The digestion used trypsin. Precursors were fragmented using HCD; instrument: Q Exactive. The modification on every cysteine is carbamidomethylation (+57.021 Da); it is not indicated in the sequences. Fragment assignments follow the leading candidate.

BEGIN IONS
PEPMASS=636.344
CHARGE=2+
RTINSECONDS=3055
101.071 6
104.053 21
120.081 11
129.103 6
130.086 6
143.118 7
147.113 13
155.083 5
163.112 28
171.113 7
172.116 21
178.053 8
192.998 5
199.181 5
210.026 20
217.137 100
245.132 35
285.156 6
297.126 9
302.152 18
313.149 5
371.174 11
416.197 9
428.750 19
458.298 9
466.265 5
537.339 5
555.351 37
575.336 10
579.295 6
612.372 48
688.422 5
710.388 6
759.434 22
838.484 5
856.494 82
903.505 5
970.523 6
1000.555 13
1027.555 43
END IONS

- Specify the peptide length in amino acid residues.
  Number of residues: 12.

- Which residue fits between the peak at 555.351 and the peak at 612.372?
  The residue mass of glycine (G) is 57.021, which matches the gap of 57.021.

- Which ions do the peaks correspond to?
  104.053 -> Imm-M, 120.081 -> Imm-F, 129.103 -> y1-H2O, 130.086 -> y1-NH3, 143.118 -> internal LG-CO, 147.113 -> y1, 155.083 -> internal GP, 171.113 -> internal LG, 217.137 -> a2, 245.132 -> b2, 285.156 -> internal LGN, 302.152 -> b3, 416.197 -> b4, 428.750 -> y8 2+, 458.298 -> y4, 537.339 -> y5-H2O, 555.351 -> y5, 612.372 -> y6, 759.434 -> y7, 838.484 -> y8-H2O, 856.494 -> y8, 1027.555 -> y10

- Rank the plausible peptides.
  MLGNPFGPPTLK (prob. 99%)

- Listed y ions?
  y1, y4, y5, y6, y7, y8 and y10.

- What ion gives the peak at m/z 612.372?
  That peak, m/z 612.372, is y6: the last 6 residues (GPPTLK), charge 1+.